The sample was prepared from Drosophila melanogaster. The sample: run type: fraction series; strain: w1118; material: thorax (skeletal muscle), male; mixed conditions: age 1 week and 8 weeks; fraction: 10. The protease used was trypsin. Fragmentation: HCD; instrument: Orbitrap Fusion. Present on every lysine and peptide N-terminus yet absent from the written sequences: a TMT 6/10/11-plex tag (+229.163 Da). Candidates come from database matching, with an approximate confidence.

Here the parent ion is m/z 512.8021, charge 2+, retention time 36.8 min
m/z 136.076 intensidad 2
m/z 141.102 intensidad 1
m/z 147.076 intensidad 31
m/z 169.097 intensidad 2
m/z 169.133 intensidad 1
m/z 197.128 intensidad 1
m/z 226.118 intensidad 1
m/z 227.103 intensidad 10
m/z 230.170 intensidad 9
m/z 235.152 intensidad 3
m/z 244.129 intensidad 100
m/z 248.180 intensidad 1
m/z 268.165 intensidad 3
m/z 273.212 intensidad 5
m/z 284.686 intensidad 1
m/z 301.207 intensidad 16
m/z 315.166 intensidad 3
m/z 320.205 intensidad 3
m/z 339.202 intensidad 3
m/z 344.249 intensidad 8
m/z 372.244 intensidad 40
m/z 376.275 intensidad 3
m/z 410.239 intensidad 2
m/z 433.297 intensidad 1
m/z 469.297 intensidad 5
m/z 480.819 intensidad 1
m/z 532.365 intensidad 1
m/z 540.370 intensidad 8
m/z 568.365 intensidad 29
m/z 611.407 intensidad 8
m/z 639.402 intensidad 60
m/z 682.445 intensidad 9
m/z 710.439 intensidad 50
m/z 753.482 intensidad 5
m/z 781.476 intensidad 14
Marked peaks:
147.076  y1 +Q
244.129  y2 +P
315.166  y3 +A
301.207  b1 +A
372.244  b2 +A
469.297  b3 +P
568.365  b4 +V
639.402  b5 +A
710.439  b6 +A
781.476  b7 +A
226.118  y2-H2O
227.103  y2-NH3
273.212  a1
344.249  a2
540.370  a4
611.407  a5
682.445  a6
753.482  a7
141.102  AP-CO internal
169.097  AP internal
169.133  PV-CO internal
197.128  PV internal
268.165  APV internal
339.202  APVA internal
410.239  PVAAA internal
230.170  cleaved tag
Match: AAPVAAAPQ
Conf.: very strong
Mods: only the fixed ones; Monoisotopic mass: 1023.5916 Da; Mass error: -1.9 ppm; Intensity explained: 96%; Bond coverage: 8 of 8; Protein match: Derlin (Der-2, Q9VEU2); Protein's organism: Drosophila melanogaster